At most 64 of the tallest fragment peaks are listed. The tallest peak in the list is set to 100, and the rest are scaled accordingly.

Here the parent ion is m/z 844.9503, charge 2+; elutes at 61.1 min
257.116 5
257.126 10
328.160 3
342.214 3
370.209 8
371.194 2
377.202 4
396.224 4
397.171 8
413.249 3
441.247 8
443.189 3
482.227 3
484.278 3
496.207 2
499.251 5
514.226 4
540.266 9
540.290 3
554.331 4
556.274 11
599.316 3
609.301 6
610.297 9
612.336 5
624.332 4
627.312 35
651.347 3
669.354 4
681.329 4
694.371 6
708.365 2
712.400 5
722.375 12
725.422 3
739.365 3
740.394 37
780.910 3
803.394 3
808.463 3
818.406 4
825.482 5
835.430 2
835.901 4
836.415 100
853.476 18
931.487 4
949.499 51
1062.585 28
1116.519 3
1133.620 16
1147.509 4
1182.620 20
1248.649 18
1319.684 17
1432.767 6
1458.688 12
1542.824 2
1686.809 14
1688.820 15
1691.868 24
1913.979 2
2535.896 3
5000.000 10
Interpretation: GAQIADAILPGAAYTEK
Assignment confidence: high
Modifications: none; Molecular formula: C75H121N19O25; Calculated monoisotopic mass: 1687.8781 Da; Explained intensity: 66%; Bond coverage: 11 of 16; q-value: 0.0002; Precursor neutral mass: 1687.886 Da; Order taken from the database: G1-A2, G11-A13, T15-K17
Interpreted peaks: 377.20 [y3+], 540.27 [y4+], 739.37 [y7+], 836.42 [y8+], 949.50 [y9+], 1062.59 [y10+], 1133.62 [y11+], 1248.65 [y12+], 1319.68 [y13+], 1432.77 [y14+], 780.91 [y15++], 257.13 [b3+], 370.21 [b4+], 441.25 [b5+], 556.27 [b6+], 627.31 [b7+], 740.39 [b8+], 853.48 [b9+], 818.41 [y8-H2O+], 931.49 [y9-H2O+], 651.35 [y13-H2O++], 1542.82 [y15-H2O+], 609.30 [b7-H2O+], 342.21 [a4+], 413.25 [a5+], 599.32 [a7+], 712.40 [a8+], 825.48 [a9+], 371.19 [internal-IADA]

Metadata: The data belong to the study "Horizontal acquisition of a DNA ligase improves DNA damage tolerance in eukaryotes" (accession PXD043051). organism=Adineta vaga. Sample conditions: material: whole animal soluble protein extract. Protease: trypsin. The spectra were recorded on timsTOF Pro.